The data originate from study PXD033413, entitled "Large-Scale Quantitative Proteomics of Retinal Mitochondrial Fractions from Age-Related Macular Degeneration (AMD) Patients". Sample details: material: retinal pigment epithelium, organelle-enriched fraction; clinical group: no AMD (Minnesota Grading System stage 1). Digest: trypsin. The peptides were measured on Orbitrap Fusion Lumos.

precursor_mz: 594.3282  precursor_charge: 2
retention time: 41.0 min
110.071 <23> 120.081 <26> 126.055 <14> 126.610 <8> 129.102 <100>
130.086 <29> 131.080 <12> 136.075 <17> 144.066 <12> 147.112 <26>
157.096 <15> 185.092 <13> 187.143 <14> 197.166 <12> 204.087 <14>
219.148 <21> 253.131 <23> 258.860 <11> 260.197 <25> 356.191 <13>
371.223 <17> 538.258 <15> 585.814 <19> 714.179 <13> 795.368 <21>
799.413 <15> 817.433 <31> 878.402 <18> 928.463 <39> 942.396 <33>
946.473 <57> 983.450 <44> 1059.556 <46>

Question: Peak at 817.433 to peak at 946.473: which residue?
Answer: They sit 129.040 apart, and that matches glutamate (E) (residue mass 129.043).

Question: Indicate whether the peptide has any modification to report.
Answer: No reportable modification.

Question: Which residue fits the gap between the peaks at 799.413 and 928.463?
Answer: The gap is 129.050, which matches glutamate (E), residue mass 129.043.

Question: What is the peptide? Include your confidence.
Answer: KLEGELEELK
Probability correct: 99%

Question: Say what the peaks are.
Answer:
129.102  y1-H2O
946.473  y8
1059.556  y9
928.463  b8
817.433  y7
130.086  y1-NH3
147.112  y1
260.197  y2
585.814  prec-NH3^2
371.223  b3
799.413  b7